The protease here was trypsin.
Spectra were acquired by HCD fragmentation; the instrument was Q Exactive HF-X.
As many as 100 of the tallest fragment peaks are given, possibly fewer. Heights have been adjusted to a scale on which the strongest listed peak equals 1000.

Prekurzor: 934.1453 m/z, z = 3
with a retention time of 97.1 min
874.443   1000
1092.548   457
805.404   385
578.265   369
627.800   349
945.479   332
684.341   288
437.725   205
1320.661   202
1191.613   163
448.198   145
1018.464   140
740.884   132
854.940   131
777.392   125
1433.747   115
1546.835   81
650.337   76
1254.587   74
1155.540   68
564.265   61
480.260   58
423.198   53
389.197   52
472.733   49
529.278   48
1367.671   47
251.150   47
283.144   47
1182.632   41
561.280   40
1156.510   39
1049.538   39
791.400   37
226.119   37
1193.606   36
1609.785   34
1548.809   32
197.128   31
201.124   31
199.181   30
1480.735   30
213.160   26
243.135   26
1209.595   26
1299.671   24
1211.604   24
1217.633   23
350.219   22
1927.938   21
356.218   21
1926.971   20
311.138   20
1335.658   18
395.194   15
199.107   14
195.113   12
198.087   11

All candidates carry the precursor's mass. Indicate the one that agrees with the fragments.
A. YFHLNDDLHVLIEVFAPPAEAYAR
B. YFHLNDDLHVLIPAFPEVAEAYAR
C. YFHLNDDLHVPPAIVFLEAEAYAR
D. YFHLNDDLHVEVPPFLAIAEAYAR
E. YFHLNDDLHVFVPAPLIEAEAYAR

A, that is, YFHLNDDLHVLIEVFAPPAEAYAR.

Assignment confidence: 0.99
Peaks accounted for:
y4 480.260
y7 777.392
y7^2 389.197
y8 874.443
y8^2 437.725
y9 945.479
y10 1092.548
y11 1191.613
y12 1320.661
y13 1433.747
y14 1546.835
b2 311.138
b3 448.198
b4 561.280
b8 1018.464
b9 1155.540
b9^2 578.265
b10 1254.587
b10^2 627.800
b11 1367.671
b11^2 684.341
b12^2 740.884
b13 1609.785
b13^2 805.404
b14^2 854.940
b16 1926.971
a2 283.144
internal PP 195.113
internal VL 213.160
internal IE 243.135
internal HL 251.150
internal LHV 350.219
internal LIE 356.218
internal PPAE 395.194